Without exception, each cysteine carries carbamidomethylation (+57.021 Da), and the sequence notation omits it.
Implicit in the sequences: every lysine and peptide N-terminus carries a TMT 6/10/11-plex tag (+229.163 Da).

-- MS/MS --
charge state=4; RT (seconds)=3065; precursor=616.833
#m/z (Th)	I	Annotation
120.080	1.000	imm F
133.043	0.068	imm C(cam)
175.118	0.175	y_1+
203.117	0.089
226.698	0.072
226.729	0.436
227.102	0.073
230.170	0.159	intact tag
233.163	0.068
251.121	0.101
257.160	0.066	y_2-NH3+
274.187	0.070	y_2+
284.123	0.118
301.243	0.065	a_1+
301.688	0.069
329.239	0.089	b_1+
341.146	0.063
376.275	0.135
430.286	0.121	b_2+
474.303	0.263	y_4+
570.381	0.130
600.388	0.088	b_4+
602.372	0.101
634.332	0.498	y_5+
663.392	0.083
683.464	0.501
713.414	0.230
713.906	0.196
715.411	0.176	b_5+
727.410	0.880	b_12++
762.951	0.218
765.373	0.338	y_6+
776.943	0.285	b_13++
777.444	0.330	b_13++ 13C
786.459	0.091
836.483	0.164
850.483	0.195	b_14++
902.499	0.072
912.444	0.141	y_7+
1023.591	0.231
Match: VTLGDSGVRPLEVFMCSIVR
Probability: 0.99
Mods: only the fixed ones
Molecular formula: C105[13C]4H183N28[15N]O31S2
Theoretical neutral mass: 2463.3181 Da
Share of listed intensity explained: 61%
Bonds covered: 11 of 19
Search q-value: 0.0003
Species: Arabidopsis thaliana
Measured neutral mass: 2463.303 Da
Order not shown by the fragments: L3-G4, S6-E12, S17-I18

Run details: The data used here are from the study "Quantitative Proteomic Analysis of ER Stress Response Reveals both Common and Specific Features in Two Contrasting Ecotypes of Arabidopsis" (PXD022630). The analysed material came from Arabidopsis thaliana. The sample: material: whole seedlings. Protease for the digest: trypsin. Data were collected with HCD fragmentation on Q Exactive.